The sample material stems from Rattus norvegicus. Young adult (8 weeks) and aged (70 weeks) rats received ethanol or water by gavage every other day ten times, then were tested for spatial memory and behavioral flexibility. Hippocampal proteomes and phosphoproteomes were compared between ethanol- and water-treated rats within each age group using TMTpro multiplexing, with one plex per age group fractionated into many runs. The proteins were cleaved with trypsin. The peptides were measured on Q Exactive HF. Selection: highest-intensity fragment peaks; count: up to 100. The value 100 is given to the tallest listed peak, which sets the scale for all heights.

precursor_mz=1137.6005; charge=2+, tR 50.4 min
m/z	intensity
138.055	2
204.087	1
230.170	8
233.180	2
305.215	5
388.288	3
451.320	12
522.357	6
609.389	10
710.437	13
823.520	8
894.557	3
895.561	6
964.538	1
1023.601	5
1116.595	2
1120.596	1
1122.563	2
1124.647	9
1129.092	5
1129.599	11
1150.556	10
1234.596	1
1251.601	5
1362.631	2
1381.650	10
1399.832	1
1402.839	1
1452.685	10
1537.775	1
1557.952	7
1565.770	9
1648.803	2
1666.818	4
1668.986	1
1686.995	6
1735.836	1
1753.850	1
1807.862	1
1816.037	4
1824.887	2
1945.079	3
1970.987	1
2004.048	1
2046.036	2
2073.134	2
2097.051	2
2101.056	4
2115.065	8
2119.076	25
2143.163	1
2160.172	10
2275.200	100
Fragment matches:
intact tag 305.215
y1 451.320
y2 522.357
y3 609.389
y4 710.437
y5 823.520
y6 894.557
y7 1023.601
a7 1122.563
y8 1124.647
parent-NH3^2 1129.092
parent-NH3^2 13C 1129.599
b7 1150.556
b8 1251.601
b9-H2O 1362.631
Proposed sequence: DSQEEEK[TMTpro]TEALTSAK[TMTpro] - 99%
Elemental formula: C83[13C]14H162N20[15N]4O37
Calculated monoisotopic mass: 2273.1884 Da
Explained intensity: 30%
Backbone bonds with an ion: 8 of 14
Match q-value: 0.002
Precursor neutral mass: 2273.186 Da
Stretches of unproven order: D1-K7